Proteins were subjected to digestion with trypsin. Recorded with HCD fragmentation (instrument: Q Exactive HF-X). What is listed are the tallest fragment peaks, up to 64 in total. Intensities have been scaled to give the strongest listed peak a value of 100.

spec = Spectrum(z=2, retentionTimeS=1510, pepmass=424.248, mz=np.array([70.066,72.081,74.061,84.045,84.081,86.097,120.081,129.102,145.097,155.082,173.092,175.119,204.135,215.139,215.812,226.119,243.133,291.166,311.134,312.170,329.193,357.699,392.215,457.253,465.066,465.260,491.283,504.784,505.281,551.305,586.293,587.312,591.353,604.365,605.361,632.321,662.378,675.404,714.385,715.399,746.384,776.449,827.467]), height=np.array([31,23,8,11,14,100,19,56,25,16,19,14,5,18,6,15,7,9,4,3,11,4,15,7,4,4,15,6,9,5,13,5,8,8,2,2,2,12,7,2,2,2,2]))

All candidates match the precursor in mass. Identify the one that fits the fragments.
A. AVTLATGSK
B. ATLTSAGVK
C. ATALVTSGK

Option C, ATALVTSGK.

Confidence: 99%
Ion assignments:
72.081,V immonium
74.061,T immonium
84.081,K-NH3 immonium
86.097,L/I immonium
129.102,y1-H2O
145.097,a2
155.082,b2-H2O
173.092,b2
204.135,y2
226.119,b3-H2O
291.166,y3
392.215,y4
491.283,y5
604.365,y6
675.404,y7
776.449,y8